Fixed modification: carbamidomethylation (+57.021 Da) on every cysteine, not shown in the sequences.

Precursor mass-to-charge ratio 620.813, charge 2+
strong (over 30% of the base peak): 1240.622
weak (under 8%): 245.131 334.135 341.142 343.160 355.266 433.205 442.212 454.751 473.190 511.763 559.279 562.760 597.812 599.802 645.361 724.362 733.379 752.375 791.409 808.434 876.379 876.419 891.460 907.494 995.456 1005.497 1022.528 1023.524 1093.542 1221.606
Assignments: prec+ 1240.622, y(8)++ 511.763, y(9)+ 1093.542, b(8)+ 995.456, y(7)+ 907.494, y(6)+ 808.434, b(6)+ 752.375, y(8)-NH3+ 1005.497, b(3)+ 334.135, y(6)-NH3+ 791.409, y(5)+ 645.361, y(8)+ 1022.528, b(4)+ 433.205
Ranking:
1. FADVYRENVK: secure, 99%
Chemical formula: C56H85N15O17
Explained intensity: 83%
Order taken from the database: E7-N8, V9-K10

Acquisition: Proteins were digested with trypsin.